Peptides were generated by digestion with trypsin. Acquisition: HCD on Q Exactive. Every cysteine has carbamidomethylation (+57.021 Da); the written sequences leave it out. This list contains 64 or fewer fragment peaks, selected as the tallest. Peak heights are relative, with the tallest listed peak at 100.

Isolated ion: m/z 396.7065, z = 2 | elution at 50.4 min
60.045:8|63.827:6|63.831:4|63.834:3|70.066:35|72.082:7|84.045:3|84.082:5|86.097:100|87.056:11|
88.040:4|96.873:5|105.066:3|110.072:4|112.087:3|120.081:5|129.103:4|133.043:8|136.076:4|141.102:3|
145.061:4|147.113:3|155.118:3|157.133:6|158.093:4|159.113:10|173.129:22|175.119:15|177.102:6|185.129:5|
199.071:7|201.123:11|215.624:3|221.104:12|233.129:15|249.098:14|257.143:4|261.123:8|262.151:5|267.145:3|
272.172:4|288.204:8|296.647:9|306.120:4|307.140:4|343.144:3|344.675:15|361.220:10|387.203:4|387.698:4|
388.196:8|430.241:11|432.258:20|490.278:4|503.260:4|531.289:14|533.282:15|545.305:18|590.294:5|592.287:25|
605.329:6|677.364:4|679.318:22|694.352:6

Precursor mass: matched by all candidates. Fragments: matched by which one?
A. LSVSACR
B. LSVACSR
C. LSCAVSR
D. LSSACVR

It is C, LSCAVSR. Matching b and y ions: 5 for A, 6 for B, 8 for C and 5 for D.

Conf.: 99%
Fragment assignments:
mz,ion
60.045,S immonium
72.082,V immonium
86.097,L/I immonium
112.087,R-NH3 immonium
133.043,C(cam) immonium
158.093,y1-NH3
173.129,a2
175.119,y1
201.123,b2
262.151,y2
296.647,y5++
343.144,b3-H2O
361.220,y3
387.698,p-H2O++
388.196,p-NH3++
432.258,y4
592.287,y5
679.318,y6